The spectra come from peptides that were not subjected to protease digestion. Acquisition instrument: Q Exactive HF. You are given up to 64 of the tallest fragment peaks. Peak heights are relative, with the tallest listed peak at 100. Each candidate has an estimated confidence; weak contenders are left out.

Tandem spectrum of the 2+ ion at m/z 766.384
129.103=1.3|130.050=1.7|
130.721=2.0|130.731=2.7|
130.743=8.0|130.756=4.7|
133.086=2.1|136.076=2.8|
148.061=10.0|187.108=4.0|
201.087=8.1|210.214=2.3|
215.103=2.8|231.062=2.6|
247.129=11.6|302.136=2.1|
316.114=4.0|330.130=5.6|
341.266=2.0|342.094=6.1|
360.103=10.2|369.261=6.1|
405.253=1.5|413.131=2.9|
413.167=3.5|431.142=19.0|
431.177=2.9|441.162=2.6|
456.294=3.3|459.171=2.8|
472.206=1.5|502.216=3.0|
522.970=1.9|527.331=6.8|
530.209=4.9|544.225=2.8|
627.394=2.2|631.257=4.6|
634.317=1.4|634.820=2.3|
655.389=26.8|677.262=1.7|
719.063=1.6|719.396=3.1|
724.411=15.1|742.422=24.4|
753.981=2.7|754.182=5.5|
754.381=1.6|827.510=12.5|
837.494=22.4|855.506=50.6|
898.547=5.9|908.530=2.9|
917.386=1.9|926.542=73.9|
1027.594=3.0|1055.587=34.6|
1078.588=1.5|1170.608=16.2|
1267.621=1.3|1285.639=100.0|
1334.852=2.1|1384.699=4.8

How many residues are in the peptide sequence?
14 residues long.

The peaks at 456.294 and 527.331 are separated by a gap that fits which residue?
Taking the difference yields 71.037, in agreement with alanine (A), residue mass 71.037.

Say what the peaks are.
1285.639 is b(12) | 926.542 is b(9) | 855.506 is b(8) | 1055.587 is b(10) | 655.389 is b(6) | 742.422 is b(7) | 837.494 is b(8)-H2O | 431.142 is int. AEDD | 1170.608 is b(11) | 724.411 is b(7)-H2O | 827.510 is a(8) | 247.129 is y(2) | 360.103 is int. EDD | 148.061 is y(1) | 201.087 is int. AE | 527.331 is b(5) | 342.094 is int. EDD-H2O | 369.261 is b(3) | 898.547 is a(9) | 330.130 is int. DDV | 1384.699 is b(13) | 187.108 is int. VS | 316.114 is int. AED | 456.294 is b(4) | 1027.594 is a(10) | 908.530 is b(9)-H2O | 459.171 is y(4)-H2O | 215.103 is int. DV | 231.062 is int. DD | 627.394 is a(6) | 341.266 is a(3) | 677.262 is y(6) | 130.050 is y(1)-H2O | 634.317 is b(12)-H2O^2+ | 1267.621 is b(12)-H2O

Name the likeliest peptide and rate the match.
RIVSAQSLAEDDVE
Assignment confidence: very high, 99%

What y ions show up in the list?
y1, y2 and y6.